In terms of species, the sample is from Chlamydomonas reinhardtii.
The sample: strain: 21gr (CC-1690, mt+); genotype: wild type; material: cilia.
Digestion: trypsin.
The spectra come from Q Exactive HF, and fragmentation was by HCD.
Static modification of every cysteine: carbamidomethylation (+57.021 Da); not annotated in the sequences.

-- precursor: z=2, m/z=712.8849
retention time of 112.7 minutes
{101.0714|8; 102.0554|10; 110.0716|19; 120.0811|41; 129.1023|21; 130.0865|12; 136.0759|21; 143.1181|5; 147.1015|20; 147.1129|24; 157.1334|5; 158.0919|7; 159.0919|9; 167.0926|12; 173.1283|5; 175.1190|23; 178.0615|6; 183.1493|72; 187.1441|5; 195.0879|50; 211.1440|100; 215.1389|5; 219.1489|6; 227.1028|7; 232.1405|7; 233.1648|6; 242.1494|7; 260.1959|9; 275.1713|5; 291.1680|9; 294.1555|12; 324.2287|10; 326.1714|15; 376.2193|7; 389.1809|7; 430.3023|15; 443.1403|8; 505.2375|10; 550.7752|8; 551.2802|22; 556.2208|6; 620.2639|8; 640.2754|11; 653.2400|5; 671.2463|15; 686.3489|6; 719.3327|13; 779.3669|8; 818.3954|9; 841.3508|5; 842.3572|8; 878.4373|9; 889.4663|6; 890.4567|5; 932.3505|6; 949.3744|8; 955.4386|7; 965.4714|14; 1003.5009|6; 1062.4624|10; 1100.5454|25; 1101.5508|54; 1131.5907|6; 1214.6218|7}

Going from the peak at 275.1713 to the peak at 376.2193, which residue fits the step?
Gap 101.0480: threonine (T), residue mass 101.0477.

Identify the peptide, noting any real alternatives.
GHVELWDVLTGAK
Confidence: 0.90
Close rivals: -

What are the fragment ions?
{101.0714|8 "?"; 102.0554|10 "imm(E)"; 110.0716|19 "imm(H)"; 120.0811|41 "?"; 129.1023|21 "y1-H2O+"; 130.0865|12 "y1-NH3+"; 136.0759|21 "?"; 143.1181|5 "?"; 147.1015|20 "?"; 147.1129|24 "y1+"; 157.1334|5 "?"; 158.0919|7 "?"; 159.0919|9 "imm(W)"; 167.0926|12 "a2+"; 173.1283|5 "?"; 175.1190|23 "?"; 178.0615|6 "?"; 183.1493|72 "?"; 187.1441|5 "?"; 195.0879|50 "b2+"; 211.1440|100 "?"; 215.1389|5 "?"; 219.1489|6 "?"; 227.1028|7 "?"; 232.1405|7 "?"; 233.1648|6 "?"; 242.1494|7 "?"; 260.1959|9 "?"; 275.1713|5 "y3+"; 291.1680|9 "?"; 294.1555|12 "b3+"; 324.2287|10 "?"; 326.1714|15 "?"; 376.2193|7 "y4+"; 389.1809|7 "?"; 430.3023|15 "?"; 443.1403|8 "?"; 505.2375|10 "?"; 550.7752|8 "?"; 551.2802|22 "?"; 556.2208|6 "?"; 620.2639|8 "?"; 640.2754|11 "?"; 653.2400|5 "?"; 671.2463|15 "?"; 686.3489|6 "?"; 719.3327|13 "?"; 779.3669|8 "?"; 818.3954|9 "?"; 841.3508|5 "?"; 842.3572|8 "?"; 878.4373|9 "?"; 889.4663|6 "?"; 890.4567|5 "?"; 932.3505|6 "?"; 949.3744|8 "?"; 955.4386|7 "?"; 965.4714|14 "?"; 1003.5009|6 "?"; 1062.4624|10 "?"; 1100.5454|25 "?"; 1101.5508|54 "?"; 1131.5907|6 "?"; 1214.6218|7 "?"}

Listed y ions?
y1, y3 and y4.